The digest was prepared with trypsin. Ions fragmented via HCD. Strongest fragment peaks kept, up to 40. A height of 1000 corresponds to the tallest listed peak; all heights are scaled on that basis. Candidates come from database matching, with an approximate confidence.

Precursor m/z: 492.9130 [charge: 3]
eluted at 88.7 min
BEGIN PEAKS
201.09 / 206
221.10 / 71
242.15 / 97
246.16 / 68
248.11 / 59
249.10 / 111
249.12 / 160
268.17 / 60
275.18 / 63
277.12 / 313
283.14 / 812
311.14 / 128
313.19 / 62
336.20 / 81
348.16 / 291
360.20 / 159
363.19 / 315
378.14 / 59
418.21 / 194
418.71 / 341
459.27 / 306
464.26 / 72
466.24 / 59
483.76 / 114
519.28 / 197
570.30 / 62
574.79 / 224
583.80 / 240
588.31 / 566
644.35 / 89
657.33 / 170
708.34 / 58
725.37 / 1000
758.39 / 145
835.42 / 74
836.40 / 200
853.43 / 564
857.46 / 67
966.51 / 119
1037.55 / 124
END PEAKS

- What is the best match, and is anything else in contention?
  YFEAIQHEVNAR
ID confidence: 0.99
Not ruled out: -

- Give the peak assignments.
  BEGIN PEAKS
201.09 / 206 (internal EA)
221.10 / 71 (unknown)
242.15 / 97 (internal IQ)
246.16 / 68 (y2)
248.11 / 59 (unknown)
249.10 / 111 (unknown)
249.12 / 160 (internal FE-CO)
268.17 / 60 (unknown)
275.18 / 63 (unknown)
277.12 / 313 (internal FE)
283.14 / 812 (a2)
311.14 / 128 (b2)
313.19 / 62 (internal AIQ)
336.20 / 81 (unknown)
348.16 / 291 (internal FEA)
360.20 / 159 (y3)
363.19 / 315 (y6(2+))
378.14 / 59 (unknown)
418.21 / 194 (y7-H2O(2+))
418.71 / 341 (y7-NH3(2+))
459.27 / 306 (y4)
464.26 / 72 (unknown)
466.24 / 59 (unknown)
483.76 / 114 (y8(2+))
519.28 / 197 (y9(2+))
570.30 / 62 (y5-H2O)
574.79 / 224 (y10-H2O(2+))
583.80 / 240 (y10(2+))
588.31 / 566 (y5)
644.35 / 89 (unknown)
657.33 / 170 (y11(2+))
708.34 / 58 (y6-NH3)
725.37 / 1000 (y6)
758.39 / 145 (unknown)
835.42 / 74 (y7-H2O)
836.40 / 200 (y7-NH3)
853.43 / 564 (y7)
857.46 / 67 (unknown)
966.51 / 119 (y8)
1037.55 / 124 (y9)
END PEAKS

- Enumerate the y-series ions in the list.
  y2, y3, y4, y5, y6, y7, y8, y9, y10 and y11.